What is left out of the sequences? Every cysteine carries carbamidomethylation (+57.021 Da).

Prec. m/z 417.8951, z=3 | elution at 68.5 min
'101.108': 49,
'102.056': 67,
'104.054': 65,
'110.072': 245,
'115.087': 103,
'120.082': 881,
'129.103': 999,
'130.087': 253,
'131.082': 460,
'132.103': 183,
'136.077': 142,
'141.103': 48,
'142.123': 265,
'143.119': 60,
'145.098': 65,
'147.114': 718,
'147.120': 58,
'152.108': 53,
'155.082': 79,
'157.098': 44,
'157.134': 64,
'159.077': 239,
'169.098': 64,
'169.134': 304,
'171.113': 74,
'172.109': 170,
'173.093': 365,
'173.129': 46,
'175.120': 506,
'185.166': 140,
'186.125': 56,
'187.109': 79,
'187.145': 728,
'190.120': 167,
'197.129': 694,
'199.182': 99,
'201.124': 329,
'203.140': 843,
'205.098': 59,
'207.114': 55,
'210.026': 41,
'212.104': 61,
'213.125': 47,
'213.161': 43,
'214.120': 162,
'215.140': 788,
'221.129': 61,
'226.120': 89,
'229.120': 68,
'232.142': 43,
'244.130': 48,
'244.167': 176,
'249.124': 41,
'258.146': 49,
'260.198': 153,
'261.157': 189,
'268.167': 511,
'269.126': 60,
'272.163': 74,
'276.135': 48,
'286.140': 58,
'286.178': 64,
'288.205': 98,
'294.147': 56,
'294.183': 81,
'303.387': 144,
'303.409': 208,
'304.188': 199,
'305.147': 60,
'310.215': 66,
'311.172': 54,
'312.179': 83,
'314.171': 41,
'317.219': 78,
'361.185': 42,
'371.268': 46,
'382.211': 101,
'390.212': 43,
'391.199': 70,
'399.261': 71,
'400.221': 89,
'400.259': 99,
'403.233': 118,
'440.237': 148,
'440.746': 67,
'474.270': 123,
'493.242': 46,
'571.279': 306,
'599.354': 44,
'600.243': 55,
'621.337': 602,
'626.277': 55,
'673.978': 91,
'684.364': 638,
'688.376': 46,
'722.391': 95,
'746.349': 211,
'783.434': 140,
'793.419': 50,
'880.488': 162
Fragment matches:
m/z 175.120: y1 +R
m/z 312.179: y2 +H
m/z 440.237: y3 +Q
m/z 571.279: y4 +M
m/z 286.140: y4 2+
m/z 684.364: y5 +L
m/z 783.434: y6 +V
m/z 880.488: y7 +P
m/z 440.746: y7 2+
m/z 159.077: b2 +SA
m/z 258.146: b3 +V
m/z 131.082: a2
m/z 104.054: immonium M
m/z 110.072: immonium H
Proposed peptide: SAVNPVLMQHR
Conf.: 99%
Alternatives: n/a
Modified residues: none | Formula: C53H90N18O15S | Calculated monoisotopic mass: 1250.6554 Da | Matched intensity: 18% | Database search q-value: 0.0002 | Protein's organism: Drosophila melanogaster
Likely co-fragmented peptide: LTFAAANK [z=2] - y1 147.114, b2 215.140, y2 261.157, y4 403.233, y5 474.270, y6 621.337, y7 722.391

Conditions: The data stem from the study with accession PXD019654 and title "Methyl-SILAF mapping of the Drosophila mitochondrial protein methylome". The sample analysed here came from Drosophila melanogaster. The enzyme used for digestion was trypsin. MS/MS fragmentation: HCD.